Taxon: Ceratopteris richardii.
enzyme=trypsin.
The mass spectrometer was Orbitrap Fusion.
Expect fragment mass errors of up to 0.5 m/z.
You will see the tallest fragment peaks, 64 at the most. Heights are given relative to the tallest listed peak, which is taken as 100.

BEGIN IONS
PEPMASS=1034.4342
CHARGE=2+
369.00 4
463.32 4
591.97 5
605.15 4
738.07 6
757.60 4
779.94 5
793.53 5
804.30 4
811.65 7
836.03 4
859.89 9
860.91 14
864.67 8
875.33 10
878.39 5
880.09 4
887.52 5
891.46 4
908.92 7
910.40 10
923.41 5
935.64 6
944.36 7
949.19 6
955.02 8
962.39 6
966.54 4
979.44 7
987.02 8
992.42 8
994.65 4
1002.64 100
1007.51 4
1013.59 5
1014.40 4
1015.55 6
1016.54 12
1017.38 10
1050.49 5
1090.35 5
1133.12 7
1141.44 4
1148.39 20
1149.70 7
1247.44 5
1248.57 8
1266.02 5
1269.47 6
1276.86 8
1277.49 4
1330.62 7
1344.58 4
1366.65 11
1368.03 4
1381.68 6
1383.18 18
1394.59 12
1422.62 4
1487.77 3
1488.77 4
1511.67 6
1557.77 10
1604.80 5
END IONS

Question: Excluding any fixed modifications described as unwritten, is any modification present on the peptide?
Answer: Yes, the peptide has oxidation on M2 and carbamidomethylation on C12.

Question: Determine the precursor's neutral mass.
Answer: (m/z − 1.00728) × 2 = 2066.854 Da.

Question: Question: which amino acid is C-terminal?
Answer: Lysine, written K.

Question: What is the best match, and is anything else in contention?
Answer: TM[Oxidation]VYYFVDASHC[Carbamidomethyl]NEGMK
Certainty: confident, 99%

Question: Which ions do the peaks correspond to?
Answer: 860.91 -> y14(2+), 875.33 -> y7, 910.40 -> y15(2+), 944.36 -> y8-H2O, 962.39 -> y8, 1007.51 -> a8, 1148.39 -> y10, 1247.44 -> y11, 1330.62 -> b11, 1394.59 -> y12, 1557.77 -> y13, 1604.80 -> b13

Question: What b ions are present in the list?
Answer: b11 and b13.

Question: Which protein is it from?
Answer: Phytocyanin domain-containing protein (KP509_25G003500, A0A8T2RQ90), residues 120 to 136.

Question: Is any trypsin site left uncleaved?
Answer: None were missed.

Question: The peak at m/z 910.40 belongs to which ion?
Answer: The peak at m/z 910.40 comes from y15(2+), that is, the last 15 residues (VYYFVDASHCNEGMK), charge 2+.